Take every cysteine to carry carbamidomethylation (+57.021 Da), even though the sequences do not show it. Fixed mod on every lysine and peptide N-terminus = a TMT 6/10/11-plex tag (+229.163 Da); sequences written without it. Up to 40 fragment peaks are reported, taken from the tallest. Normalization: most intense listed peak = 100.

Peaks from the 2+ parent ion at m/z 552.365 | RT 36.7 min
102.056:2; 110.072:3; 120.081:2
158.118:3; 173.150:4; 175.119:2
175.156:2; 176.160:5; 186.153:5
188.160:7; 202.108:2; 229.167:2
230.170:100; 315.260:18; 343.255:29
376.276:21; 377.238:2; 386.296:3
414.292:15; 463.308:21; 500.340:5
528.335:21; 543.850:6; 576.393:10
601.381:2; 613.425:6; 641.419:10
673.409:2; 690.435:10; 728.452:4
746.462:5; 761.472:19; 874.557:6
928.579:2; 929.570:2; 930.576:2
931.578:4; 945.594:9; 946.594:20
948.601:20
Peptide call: LAGGISK
Confidence: 40%
Could also be: LGAGISK, 30%
Ions assigned under the best match:
230.170	tag ion
343.255	b1
463.308	y2
376.276	y1
528.335	b4
761.472	y6
315.260	a1
414.292	b2
641.419	b5
690.435	y5
576.393	y3
613.425	a5
543.850	precursor-NH3++
500.340	a4
728.452	b6
386.296	a2
673.409	y5-NH3

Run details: The analysed material came from Mus musculus. Sample conditions: strain: C57BL/6 background; material: tibialis anterior muscle; health: mixed: healthy and Duchenne muscular dystrophy models; time: 16 weeks of age; multiplexed genotypes: wild type, mdx, mdx52 (3 mice each); fraction: IEF fraction 65. The digesting enzyme was trypsin. Spectra from Q Exactive, fragmentation method HCD.